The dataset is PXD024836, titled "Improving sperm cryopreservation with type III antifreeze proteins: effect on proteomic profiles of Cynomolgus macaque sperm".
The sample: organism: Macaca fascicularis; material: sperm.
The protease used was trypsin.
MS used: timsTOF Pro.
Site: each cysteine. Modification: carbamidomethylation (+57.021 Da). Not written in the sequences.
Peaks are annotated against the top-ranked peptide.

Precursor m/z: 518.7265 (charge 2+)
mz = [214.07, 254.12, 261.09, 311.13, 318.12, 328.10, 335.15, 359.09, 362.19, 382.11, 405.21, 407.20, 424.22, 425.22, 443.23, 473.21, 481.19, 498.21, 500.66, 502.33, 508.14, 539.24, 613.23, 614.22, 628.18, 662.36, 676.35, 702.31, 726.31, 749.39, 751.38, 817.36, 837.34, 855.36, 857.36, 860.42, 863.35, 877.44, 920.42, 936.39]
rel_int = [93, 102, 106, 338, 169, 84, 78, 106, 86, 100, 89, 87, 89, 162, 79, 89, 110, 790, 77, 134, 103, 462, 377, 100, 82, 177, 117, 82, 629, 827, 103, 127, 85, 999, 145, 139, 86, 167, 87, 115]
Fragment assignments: -
Best candidate: unknown